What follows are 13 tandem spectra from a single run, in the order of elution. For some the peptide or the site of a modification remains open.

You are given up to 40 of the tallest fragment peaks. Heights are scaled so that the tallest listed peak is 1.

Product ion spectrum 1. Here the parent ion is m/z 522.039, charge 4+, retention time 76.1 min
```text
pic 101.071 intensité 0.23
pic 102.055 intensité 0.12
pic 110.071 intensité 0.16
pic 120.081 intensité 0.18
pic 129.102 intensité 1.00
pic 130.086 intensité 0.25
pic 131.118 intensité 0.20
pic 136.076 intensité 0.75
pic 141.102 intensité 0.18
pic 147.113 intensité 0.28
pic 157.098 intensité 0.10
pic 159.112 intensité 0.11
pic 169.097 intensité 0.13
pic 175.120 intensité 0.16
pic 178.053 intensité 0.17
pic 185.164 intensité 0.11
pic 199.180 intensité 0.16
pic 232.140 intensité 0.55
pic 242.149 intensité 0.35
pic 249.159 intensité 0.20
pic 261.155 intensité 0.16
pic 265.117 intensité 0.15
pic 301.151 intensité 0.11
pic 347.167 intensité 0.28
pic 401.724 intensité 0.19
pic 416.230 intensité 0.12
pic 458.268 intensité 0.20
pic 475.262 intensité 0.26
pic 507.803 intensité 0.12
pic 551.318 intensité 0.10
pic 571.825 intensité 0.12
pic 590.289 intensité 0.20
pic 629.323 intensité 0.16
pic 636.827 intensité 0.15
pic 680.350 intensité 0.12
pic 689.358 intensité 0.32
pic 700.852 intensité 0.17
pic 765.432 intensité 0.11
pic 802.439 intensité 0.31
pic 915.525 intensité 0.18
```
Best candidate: IQVKDSAQNSVIIVDKN[Deamidated]GR (99%)
Modifications: deamidation on N17
Share of listed intensity explained: 40%
Fragment assignments: immonium Q = 101.07, y1+ = 175.12, y2+ = 232.14, b2+ = 242.15, int(NSV) = 301.15, y3+ = 347.17, y7++ = 401.72, y8++ = 458.27, y4+ = 475.26, y9++ = 507.80, y10++ = 551.32, y5+ = 590.29, y6+ = 689.36, y7+ = 802.44, y8+ = 915.53

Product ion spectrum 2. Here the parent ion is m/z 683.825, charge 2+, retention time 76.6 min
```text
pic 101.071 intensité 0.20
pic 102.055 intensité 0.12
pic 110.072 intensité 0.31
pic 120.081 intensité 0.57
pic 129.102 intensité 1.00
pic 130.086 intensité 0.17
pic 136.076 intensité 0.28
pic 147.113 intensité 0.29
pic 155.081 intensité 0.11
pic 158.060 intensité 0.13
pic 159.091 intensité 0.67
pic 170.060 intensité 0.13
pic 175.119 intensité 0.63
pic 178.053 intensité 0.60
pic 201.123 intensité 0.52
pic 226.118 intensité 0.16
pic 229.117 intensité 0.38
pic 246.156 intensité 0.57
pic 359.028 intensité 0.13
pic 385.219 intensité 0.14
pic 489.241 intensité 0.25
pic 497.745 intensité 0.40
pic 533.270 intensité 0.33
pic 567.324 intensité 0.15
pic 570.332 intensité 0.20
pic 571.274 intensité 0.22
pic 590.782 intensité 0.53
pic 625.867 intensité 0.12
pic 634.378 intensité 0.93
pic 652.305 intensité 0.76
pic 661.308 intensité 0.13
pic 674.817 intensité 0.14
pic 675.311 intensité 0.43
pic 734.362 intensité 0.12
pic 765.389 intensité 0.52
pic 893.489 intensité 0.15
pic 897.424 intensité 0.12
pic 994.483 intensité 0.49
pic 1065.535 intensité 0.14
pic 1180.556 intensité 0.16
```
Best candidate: WN[Deamidated]GDKLYNEAR (99%)
Modifications: deamidation on N2
Share of listed intensity explained: 42%
Fragment assignments: immonium E = 102.06, immonium Y = 136.08, immonium W = 159.09, y1+ = 175.12, y2+ = 246.16, y4+ = 489.24, y9++ = 533.27, y10++ = 590.78, y5+ = 652.31, p-H2O++ = 674.82, p-NH3++ = 675.31, y6+ = 765.39, y7+ = 893.49, y9+ = 1065.54, y10+ = 1180.56

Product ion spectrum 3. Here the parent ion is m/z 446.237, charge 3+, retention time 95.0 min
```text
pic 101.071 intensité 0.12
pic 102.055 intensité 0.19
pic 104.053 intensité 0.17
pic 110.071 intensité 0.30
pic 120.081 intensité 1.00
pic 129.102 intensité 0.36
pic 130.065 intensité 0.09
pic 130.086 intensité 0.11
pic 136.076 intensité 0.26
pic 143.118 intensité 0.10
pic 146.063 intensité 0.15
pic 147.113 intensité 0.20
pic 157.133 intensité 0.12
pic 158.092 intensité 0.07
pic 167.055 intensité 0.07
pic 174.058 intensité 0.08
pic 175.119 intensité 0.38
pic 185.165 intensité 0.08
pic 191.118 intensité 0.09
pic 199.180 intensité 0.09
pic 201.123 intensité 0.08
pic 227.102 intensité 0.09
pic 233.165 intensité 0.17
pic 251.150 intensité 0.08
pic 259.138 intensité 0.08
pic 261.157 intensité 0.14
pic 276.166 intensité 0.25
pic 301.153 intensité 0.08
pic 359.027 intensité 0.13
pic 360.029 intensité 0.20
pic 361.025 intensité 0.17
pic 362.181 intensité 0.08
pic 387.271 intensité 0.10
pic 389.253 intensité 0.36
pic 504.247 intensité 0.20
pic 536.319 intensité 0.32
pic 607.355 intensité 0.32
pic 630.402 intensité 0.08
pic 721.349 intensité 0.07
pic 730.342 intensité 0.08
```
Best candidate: M[Oxidation]KIDPEAFITR (98%)
Modifications: oxidation on M1
Share of listed intensity explained: 55%
Fragment assignments: immonium E = 102.06, immonium M = 104.05, immonium F = 120.08, y1-NH3+ = 158.09, y1+ = 175.12, int(PE) = 227.10, int(FI-CO) = 233.17, y2-NH3+ = 259.14, int(FI) = 261.16, y2+ = 276.17, b5++ = 301.15, y3+ = 389.25, b4+ = 504.25, y4+ = 536.32, y5+ = 607.36, b6+ = 730.34

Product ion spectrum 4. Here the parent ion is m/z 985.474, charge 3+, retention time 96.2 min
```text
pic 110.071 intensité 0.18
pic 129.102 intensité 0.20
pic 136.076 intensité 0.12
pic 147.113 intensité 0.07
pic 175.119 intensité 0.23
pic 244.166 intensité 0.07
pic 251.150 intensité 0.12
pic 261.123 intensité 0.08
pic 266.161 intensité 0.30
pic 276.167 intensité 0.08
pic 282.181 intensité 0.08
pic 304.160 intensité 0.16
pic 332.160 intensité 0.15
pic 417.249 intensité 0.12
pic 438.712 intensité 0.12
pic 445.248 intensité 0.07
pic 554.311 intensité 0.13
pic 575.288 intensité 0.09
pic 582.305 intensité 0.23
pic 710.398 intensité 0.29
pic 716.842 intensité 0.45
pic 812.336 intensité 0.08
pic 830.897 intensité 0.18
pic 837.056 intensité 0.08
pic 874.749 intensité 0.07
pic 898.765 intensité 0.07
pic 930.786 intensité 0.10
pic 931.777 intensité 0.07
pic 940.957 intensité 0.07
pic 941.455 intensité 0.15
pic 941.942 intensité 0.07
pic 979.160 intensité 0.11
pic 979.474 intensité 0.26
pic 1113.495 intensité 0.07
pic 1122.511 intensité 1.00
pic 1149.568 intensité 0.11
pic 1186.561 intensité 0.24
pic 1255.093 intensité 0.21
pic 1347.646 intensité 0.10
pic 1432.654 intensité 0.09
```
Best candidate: YPALHKPENQDIDWGALEGETREER as its M+1 isotope (90%)
Modifications: none
Share of listed intensity explained: 77%
Fragment assignments: immonium H = 110.07, immonium Y = 136.08, y1+ = 175.12, int(LH) = 251.15, b2+ = 261.12, int(HK) = 266.16, int(PAL) = 282.18, y2+ = 304.16, b3+ = 332.16, a4+ = 417.25, y7++ = 438.71, b4+ = 445.25, a5+ = 554.31, b5+ = 582.31, b6+ = 710.40, y12++ = 716.84, y14++ = 830.90, y22+++ = 874.75, y24+++ = 930.79, p-NH3+++ = 979.47, y19-H2O++ = 1113.50, y19++ = 1122.51, y20++ = 1186.56, y21++ = 1255.09

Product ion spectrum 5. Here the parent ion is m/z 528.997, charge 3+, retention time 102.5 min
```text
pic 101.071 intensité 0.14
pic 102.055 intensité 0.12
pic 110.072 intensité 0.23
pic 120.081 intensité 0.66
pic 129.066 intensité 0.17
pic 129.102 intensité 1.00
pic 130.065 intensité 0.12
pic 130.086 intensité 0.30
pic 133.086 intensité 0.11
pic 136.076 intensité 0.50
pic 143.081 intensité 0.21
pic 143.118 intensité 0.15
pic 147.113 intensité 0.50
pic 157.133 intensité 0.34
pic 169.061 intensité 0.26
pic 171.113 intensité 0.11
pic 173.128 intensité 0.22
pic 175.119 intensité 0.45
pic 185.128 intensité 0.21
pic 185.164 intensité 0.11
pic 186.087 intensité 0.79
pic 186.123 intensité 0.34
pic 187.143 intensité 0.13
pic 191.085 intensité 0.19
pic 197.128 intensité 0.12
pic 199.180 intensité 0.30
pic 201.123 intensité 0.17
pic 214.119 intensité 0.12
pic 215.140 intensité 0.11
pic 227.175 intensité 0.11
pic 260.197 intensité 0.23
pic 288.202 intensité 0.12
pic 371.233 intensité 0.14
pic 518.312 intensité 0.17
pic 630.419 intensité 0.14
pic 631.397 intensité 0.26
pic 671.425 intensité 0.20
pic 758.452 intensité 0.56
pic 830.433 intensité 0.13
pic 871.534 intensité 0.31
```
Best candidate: NVKLTVSNVLKEIK (90%)
Modifications: none
Share of listed intensity explained: 27%
Fragment assignments: immonium E = 102.06, y1-H2O+ = 129.10, y1-NH3+ = 130.09, y1+ = 147.11, a2+ = 186.12, b2+ = 214.12, y2+ = 260.20, y3-H2O+ = 371.23, y5+ = 630.42

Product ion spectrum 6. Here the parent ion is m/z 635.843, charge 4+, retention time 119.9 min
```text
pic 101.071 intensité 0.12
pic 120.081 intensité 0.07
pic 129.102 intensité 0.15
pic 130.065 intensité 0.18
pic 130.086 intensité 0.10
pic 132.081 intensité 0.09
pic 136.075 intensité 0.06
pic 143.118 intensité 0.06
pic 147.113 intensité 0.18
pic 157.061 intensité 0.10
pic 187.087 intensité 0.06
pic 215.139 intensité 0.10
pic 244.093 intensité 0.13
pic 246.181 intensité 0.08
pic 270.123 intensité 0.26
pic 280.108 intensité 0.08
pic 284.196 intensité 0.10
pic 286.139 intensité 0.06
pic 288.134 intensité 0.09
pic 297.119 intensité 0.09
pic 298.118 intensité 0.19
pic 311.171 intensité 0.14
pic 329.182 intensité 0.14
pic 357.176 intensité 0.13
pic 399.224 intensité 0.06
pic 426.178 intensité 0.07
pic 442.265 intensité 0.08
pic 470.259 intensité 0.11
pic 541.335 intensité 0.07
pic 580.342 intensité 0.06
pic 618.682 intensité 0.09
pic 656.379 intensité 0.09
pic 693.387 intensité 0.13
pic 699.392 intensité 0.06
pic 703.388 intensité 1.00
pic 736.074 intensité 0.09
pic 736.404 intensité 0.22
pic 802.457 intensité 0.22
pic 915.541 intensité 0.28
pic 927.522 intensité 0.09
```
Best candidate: EWQELDDAEKVQREPLLTLVK as its M+1 isotope (90%)
Modifications: none
Share of listed intensity explained: 30%
Fragment assignments: immonium Q = 101.07, y1-H2O+ = 129.10, y1-NH3+ = 130.09, y1+ = 147.11, y2+ = 246.18, a2+ = 288.13, b2-H2O+ = 298.12, int(AEK-H2O) = 311.17, int(AEK) = 329.18, b3-H2O+ = 426.18, y15+++ = 580.34, y16+++ = 618.68, y17+++ = 656.38, y18+++ = 699.39, y16++ = 927.52

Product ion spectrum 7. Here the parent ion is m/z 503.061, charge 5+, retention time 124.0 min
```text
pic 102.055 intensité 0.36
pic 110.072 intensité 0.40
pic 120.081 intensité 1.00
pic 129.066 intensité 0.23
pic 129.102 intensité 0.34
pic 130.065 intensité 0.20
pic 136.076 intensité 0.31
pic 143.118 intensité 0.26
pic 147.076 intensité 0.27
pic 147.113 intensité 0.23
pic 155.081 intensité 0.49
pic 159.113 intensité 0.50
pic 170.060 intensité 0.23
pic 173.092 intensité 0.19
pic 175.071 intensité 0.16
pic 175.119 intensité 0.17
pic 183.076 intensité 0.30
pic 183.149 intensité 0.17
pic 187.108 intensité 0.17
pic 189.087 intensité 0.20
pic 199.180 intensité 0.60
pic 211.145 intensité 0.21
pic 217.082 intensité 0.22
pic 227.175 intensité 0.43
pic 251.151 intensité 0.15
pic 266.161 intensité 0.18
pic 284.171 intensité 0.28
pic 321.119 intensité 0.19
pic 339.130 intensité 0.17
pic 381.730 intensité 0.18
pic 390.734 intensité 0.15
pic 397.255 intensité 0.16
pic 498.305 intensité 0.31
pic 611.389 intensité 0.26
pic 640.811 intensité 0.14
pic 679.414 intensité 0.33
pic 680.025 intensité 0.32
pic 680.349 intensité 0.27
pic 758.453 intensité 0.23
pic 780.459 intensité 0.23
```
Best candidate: EASSVSEELHKEVQEAFLTLHK (90%)
Modifications: none
Share of listed intensity explained: 41%
Fragment assignments: a1+ = 102.06, immonium H = 110.07, immonium F = 120.08, y1-H2O+ = 129.10, y1+ = 147.11, a2+ = 173.09, b2-H2O+ = 183.08, y2-H2O+ = 266.16, y2+ = 284.17, y3+ = 397.26, y4+ = 498.31, y5+ = 611.39, y17+++ = 680.03, y6+ = 758.45

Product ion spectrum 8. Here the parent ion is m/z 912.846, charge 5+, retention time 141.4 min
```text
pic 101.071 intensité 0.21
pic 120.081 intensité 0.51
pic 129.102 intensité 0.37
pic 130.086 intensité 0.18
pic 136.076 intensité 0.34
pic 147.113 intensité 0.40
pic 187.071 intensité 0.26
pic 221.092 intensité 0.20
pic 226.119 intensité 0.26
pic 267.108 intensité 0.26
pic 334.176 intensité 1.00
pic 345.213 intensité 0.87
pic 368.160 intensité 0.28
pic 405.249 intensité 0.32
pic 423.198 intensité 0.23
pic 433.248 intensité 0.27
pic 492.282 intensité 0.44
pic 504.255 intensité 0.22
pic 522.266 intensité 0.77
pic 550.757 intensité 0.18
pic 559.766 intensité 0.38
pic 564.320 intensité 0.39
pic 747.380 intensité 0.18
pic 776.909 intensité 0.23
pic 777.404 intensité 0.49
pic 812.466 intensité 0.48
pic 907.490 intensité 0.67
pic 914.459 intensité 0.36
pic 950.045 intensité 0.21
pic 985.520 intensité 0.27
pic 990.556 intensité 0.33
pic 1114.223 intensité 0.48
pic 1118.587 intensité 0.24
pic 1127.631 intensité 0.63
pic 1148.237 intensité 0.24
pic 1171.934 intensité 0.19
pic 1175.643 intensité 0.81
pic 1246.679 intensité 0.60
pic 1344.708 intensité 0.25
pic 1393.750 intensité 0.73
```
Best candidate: EHGVVPQADNATPSERFEGPYTDFTPWTTEEQKLLEQALK as its M+1 isotope (60%)
Fragment assignments: immonium Q = 101.07, immonium F = 120.08, y1-H2O+ = 129.10, y1-NH3+ = 130.09, immonium Y = 136.08, y1+ = 147.11, b2+ = 267.11, b4+ = 423.20, b5-H2O+ = 504.26, b5+ = 522.27, b11-H2O++ = 550.76, b11++ = 559.77, b7+ = 747.38, y15++ = 907.49, y28+++ = 1114.22

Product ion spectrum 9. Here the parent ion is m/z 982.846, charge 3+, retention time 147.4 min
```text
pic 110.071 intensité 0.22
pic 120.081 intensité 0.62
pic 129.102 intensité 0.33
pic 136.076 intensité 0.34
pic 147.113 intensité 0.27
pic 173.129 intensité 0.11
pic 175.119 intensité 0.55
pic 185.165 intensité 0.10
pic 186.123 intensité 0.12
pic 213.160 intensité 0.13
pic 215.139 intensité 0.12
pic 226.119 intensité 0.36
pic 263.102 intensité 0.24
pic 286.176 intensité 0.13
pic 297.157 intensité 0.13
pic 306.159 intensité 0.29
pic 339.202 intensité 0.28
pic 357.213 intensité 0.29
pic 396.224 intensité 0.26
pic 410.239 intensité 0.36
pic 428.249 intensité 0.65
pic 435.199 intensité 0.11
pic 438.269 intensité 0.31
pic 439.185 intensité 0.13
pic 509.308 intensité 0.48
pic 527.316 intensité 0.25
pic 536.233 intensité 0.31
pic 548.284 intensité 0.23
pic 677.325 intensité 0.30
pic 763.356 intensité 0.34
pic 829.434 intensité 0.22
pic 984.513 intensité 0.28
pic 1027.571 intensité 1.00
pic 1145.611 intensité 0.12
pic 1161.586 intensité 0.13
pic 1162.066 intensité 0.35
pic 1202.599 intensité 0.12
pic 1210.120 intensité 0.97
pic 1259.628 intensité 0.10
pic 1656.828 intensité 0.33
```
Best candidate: AATLAVPPPEDVQPSAQQLELLELEMR as its M+1 isotope (40%); else AATLAVPPPEDVQPSAQ[Deamidated]QLELLELEMR (25%); else AATLAVPPPEDVQPSAQQ[Deamidated]LELLELEMR (20%)
Fragment assignments (first sequence): y1+ = 175.12, int(TL) = 215.14, b3-H2O+ = 226.12, int(ATL) = 286.18, y2+ = 306.16, b4-H2O+ = 339.20, b4+ = 357.21, b5-H2O+ = 410.24, b5+ = 428.25, y3+ = 435.20, b6-H2O+ = 509.31, b6+ = 527.32, int(PPPED) = 536.23, y4+ = 548.28, y5+ = 677.33, y9+ = 1145.61, y20++ = 1161.59, y21++ = 1210.12, y22++ = 1259.63

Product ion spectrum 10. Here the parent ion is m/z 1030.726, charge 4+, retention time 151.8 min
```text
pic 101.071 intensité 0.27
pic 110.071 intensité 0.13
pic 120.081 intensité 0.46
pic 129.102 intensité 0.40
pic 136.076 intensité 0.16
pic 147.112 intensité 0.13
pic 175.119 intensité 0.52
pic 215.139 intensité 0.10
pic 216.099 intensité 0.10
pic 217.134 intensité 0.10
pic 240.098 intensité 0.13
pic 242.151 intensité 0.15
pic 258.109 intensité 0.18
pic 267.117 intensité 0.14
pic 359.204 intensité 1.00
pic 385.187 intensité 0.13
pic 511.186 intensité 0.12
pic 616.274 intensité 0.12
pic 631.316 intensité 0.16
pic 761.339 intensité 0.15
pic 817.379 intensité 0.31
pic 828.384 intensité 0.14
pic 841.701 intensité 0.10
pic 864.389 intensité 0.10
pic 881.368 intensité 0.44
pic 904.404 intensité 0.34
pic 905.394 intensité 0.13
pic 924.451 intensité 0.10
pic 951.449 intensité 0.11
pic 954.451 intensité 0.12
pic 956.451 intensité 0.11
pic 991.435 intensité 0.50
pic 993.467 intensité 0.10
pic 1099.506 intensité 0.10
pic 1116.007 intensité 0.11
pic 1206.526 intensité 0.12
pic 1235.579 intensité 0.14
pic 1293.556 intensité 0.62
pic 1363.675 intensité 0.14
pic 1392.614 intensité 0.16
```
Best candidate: MYTDIQEPMLSAAQEQFGGNPFASLVSNTSSGEGSQPSR as its M+1 isotope (90%)
Modifications: none
Share of listed intensity explained: 69%
Fragment assignments: immonium Q = 101.07, immonium F = 120.08, immonium Y = 136.08, y1+ = 175.12, int(NT) = 216.10, int(QE-H2O) = 240.10, int(IQ) = 242.15, int(QE) = 258.11, a2+ = 267.12, y3+ = 359.20, b4+ = 511.19, y6+ = 631.32, y8+ = 817.38, b7+ = 881.37, y9+ = 904.40, y19++ = 954.45, y10+ = 991.44, y12+ = 1206.53, y13+ = 1293.56, y14+ = 1392.61

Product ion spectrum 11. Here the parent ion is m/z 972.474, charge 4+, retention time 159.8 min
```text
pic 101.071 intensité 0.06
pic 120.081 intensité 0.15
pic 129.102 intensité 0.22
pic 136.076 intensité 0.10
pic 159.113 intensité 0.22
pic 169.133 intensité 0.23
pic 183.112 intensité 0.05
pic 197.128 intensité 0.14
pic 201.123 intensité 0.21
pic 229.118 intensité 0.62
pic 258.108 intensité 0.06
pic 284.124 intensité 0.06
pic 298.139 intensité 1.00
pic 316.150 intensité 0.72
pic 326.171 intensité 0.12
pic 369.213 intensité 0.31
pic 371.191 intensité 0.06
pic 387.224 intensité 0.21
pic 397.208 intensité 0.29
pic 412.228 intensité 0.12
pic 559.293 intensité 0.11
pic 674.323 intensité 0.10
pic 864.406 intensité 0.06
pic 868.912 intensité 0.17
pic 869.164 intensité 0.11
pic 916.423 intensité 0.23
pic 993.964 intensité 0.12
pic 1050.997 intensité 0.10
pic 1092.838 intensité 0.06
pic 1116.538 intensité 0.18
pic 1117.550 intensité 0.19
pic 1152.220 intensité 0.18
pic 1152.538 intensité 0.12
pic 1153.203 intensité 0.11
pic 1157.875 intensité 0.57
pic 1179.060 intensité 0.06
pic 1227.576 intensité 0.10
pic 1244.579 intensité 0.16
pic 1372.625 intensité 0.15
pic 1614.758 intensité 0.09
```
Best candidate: LDSVPVEEQEEFKQ[Deamidated]LSDGIQELQQSLNQDFHQK (25%); else LDSVPVEEQEEFKQLSDGIQELQQSLNQDFHQK as its M+1 isotope (25%); else LDSVPVEEQEEFKQLSDGIQ[Deamidated]ELQQSLNQDFHQK (20%); else LDSVPVEEQEEFKQLSDGIQELQ[Deamidated]QSLNQDFHQK (10%)
Fragment assignments (first sequence): immonium Q = 101.07, immonium F = 120.08, y1-H2O+ = 129.10, int(VP-CO) = 169.13, int(VP) = 197.13, a2+ = 201.12, b2+ = 229.12, int(EQ) = 258.11, b3-H2O+ = 298.14, b3+ = 316.15, int(PVE) = 326.17, int(IQE) = 371.19, b4-H2O+ = 397.21, y3+ = 412.23, y4+ = 559.29, y5+ = 674.32, y7+ = 916.42, y27+++ = 1092.84, y9+ = 1116.54, y9+ isotope = 1117.55, y20++ = 1179.06, y10-NH3+ = 1227.58, y10+ = 1244.58, y13+ = 1614.76

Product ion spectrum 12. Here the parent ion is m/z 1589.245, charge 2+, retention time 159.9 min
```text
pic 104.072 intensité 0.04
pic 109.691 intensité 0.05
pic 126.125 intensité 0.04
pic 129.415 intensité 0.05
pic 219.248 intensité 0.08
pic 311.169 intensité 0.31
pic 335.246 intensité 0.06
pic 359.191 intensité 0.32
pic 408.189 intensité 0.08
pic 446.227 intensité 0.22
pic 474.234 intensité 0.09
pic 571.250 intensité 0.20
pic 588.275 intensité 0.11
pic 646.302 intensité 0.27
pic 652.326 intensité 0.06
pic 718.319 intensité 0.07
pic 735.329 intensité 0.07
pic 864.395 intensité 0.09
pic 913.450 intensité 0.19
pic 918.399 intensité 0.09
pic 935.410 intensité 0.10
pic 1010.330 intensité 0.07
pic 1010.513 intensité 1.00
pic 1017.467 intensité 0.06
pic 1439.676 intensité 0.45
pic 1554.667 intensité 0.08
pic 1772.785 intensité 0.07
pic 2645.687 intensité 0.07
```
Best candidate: NPVNYFAEVEQ[Deamidated]IAFDPSNMPPGIEASPDK (65%); else NPVNYFAEVEQIAFDPSNMPPGIEASPDK as its M+1 isotope (25%)
Fragment assignments (first sequence): b3+ = 311.17, y3+ = 359.19, b4-NH3+ = 408.19, y4+ = 446.23, int(PVNY) = 474.23, b5-NH3+ = 571.25, b5+ = 588.28, y6+ = 646.30, b6-NH3+ = 718.32, y9+ = 913.45, b8-NH3+ = 918.40, b8+ = 935.41, y10+ = 1010.51, b9-NH3+ = 1017.47, y14+ = 1439.68, y17+ = 1772.79

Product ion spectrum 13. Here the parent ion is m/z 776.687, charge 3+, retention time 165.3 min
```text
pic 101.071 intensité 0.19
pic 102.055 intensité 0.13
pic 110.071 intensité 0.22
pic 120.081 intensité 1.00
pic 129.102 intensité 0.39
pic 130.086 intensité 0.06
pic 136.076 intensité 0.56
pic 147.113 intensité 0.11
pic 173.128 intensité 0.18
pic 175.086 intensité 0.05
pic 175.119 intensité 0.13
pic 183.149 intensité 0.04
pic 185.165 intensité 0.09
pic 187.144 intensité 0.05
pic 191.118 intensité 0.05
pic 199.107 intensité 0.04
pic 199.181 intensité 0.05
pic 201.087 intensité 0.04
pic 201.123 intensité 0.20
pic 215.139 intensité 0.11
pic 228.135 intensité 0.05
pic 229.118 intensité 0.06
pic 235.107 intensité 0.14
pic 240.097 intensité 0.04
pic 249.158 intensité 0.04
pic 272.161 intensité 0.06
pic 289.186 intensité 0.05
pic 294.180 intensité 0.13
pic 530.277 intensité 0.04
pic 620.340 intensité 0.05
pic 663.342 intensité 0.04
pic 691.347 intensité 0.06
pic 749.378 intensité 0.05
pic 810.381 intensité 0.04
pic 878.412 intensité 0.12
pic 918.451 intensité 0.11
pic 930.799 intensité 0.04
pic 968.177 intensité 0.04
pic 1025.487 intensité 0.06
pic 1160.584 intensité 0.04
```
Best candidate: DFTQVFDSYAQ[Deamidated]FEESMIAAK (35%); else DFTQ[Deamidated]VFDSYAQFEESMIAAK (25%); else DFTQVFDSYAQFEESMIAAK as its M+1 isotope (25%)
Fragment assignments (first sequence): immonium Q = 101.07, immonium E = 102.06, immonium F = 120.08, y1-H2O+ = 129.10, y1-NH3+ = 130.09, immonium Y = 136.08, y1+ = 147.11, int(AQ[Deamidated]) = 201.09, y2-NH3+ = 201.12, int(QV) = 228.14, a2+ = 235.11, y3-NH3+ = 272.16, y3+ = 289.19, y6+ = 620.34, y7+ = 749.38, y8+ = 878.41, y9+ = 1025.49

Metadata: The specimen is from Homo sapiens. Conditions of this sample: strain: primary erythroid progenitor (CFU-E) cells; material: whole cell lysate; clinical group: healthy donor; treatment: unstimulated, growth factor deprived; method: label-free LC-MS/MS, Q Exactive. The digestion used trypsin. The spectra were recorded with HCD fragmentation.